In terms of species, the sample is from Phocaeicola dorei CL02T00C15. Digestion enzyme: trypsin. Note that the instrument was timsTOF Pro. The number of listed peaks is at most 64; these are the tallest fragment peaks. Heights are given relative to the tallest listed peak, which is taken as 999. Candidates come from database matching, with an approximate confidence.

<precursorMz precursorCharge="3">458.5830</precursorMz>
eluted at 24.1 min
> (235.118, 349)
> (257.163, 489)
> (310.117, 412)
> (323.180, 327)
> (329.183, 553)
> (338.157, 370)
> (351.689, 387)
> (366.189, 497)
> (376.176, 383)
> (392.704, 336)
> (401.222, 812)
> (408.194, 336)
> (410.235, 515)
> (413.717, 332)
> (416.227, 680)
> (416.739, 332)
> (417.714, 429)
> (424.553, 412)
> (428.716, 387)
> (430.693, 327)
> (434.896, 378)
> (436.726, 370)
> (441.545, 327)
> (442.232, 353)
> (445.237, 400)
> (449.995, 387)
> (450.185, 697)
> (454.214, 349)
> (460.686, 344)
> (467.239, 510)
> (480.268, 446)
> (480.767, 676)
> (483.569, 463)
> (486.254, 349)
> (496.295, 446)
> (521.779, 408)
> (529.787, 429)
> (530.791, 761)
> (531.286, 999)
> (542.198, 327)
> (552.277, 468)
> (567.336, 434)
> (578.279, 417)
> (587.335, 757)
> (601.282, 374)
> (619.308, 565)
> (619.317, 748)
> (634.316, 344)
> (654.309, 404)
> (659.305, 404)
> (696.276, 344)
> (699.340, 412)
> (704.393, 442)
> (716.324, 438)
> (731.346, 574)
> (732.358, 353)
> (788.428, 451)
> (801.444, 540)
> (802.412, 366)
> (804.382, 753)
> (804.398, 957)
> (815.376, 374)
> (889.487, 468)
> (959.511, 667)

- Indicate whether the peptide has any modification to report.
  Modifications to report: none.

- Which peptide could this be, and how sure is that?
  AELTASPHAALHR (confidence 99%)

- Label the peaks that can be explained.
  y7^2	401.22
y9^2	480.27
b5	486.25
y4	496.30
y10-H2O^2	521.78
y10^2	530.79
y5	567.34
y11^2	587.34
y6	704.39
y7	801.44
y9	959.51

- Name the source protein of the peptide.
  Glycoside hydrolase family 92 protein (F2Z07_10285, A0A6L3J4M0), residues 145 to 157; the same sequence is also encoded elsewhere (other genes: 8).

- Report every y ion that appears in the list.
  y4, y5, y6, y7, y9, y10 and y11.

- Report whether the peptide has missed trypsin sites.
  Count: 0.